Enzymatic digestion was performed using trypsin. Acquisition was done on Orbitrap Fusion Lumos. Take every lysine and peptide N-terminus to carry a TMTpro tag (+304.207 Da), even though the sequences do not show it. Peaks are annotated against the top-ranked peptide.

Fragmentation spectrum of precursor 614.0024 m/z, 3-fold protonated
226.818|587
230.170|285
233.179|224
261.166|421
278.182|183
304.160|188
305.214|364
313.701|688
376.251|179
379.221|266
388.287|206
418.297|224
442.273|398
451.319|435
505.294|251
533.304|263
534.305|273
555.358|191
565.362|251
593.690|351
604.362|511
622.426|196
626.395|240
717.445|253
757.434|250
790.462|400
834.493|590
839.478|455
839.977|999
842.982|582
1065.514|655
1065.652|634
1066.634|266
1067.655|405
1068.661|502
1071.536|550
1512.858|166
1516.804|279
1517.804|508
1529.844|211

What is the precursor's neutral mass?
The neutral mass is 1838.985 Da, from (m/z − 1.00728) × 3.

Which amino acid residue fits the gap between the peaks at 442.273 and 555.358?
The spacing of 113.085 matches leucine or isoleucine (L/I), whose residue mass is 113.084.

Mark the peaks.
451.32 is y1 +K, 565.36 is y2 +N, 442.27 is b1 +H, 555.36 is b2 +I, 278.18 is b2^2, 626.40 is b3 +A, 313.70 is b3^2, 757.43 is b4 +M, 379.22 is b4^2, 305.21 is whole tag

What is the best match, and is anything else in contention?
HIAMLEEM(ox)NK, probability 0.99

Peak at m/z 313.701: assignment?
The m/z 313.701 peak is b3^2, meaning the first 3 residues (HIA), charge 2+.

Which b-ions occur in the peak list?
b1, b2, b3 and b4.

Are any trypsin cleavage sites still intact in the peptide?
Count: 0.